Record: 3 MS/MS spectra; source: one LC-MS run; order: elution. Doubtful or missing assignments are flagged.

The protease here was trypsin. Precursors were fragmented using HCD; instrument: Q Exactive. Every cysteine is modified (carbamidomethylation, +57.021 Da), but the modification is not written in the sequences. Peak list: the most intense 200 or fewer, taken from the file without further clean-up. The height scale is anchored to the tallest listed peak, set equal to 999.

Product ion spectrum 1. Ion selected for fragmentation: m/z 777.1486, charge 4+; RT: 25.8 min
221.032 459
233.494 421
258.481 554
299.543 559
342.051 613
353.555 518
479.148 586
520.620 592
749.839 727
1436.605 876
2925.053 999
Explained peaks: none made
Rank 1: unassigned

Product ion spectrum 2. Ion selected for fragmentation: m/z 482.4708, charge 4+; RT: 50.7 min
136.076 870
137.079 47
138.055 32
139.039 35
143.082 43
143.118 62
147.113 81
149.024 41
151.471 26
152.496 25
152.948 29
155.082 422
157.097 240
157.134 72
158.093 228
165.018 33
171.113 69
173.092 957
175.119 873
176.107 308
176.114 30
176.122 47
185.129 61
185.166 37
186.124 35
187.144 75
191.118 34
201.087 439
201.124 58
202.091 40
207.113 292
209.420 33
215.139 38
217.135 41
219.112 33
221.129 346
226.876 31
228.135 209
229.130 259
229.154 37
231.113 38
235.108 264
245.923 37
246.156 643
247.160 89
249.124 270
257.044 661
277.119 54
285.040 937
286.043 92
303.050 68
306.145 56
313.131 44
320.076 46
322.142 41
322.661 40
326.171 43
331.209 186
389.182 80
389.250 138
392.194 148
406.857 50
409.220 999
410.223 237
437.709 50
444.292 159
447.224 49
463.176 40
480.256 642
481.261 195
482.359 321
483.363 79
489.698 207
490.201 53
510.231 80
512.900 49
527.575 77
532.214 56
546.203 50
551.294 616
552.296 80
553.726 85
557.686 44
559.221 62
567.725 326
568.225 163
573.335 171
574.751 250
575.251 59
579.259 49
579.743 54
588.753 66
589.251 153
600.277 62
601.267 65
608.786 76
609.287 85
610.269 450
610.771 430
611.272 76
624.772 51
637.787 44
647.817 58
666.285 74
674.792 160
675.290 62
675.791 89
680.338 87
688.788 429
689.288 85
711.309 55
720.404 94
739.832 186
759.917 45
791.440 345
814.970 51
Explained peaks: none made
Rank 1: no confident match

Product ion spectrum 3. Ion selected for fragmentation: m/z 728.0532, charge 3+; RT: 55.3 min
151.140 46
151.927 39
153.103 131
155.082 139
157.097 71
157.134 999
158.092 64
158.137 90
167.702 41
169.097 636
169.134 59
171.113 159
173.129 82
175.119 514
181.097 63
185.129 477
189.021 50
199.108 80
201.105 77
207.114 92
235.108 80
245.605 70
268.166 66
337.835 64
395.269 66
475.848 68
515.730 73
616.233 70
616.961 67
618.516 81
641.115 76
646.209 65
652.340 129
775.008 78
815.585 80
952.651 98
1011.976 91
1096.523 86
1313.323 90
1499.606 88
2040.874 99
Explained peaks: 175.119 = y1+, 169.097 = b2+, 268.166 = b3+, 1096.523 = b10+, 158.092 = y1-NH3+
Rank 1: APVEELDREGQRLLQCIR (prob. 60%)